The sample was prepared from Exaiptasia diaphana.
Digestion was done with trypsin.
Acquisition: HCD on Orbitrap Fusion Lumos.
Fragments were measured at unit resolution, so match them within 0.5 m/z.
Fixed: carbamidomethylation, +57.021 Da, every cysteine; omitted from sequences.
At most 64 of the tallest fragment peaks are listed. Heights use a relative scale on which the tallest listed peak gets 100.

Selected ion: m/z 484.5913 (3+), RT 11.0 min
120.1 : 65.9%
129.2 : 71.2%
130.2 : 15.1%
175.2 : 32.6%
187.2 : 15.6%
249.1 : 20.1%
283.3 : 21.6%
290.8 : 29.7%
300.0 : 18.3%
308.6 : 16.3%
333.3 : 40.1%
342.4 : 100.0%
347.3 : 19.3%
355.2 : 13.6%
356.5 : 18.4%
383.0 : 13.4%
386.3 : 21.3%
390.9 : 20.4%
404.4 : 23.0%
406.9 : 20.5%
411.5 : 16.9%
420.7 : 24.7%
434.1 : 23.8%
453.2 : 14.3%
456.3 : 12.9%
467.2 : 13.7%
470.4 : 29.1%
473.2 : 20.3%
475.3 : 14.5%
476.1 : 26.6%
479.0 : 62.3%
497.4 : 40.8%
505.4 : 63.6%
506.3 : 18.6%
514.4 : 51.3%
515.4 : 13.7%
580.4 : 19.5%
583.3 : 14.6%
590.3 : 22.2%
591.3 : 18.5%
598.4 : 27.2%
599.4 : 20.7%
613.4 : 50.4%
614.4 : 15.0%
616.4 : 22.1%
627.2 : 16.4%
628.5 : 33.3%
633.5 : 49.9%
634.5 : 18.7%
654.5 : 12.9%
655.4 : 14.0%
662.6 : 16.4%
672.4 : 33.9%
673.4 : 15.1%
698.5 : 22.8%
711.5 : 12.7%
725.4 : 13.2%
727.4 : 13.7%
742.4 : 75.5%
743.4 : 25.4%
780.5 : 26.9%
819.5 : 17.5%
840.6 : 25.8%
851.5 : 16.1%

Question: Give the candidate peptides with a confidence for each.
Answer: KAENGTAFQTTKR
Probability correct: 99%

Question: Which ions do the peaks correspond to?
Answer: 120.1 F immonium | 175.2 y1 | 386.3 y3-H2O | 390.9 y6^2+ | 404.4 y3 | 479.0 precursor-H2O^3+ | 505.4 y4 | 506.3 y4 iso1 | 583.3 b6-H2O | 616.4 y5-NH3 | 627.2 y11^2+ | 633.5 y5 | 634.5 y5 iso1 | 662.6 y12^2+ | 672.4 b7 | 673.4 b7 iso1 | 780.5 y6 | 819.5 b8 | 851.5 y7

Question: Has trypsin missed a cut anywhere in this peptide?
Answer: 2; cleavage was missed after K1 and K12.

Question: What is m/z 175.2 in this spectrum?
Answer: That peak, m/z 175.2, is y1: the last residue (R), charge 1+.

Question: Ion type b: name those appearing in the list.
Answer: b7 and b8.

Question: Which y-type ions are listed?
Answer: y1, y3, y4, y5, y6, y7, y11 and y12.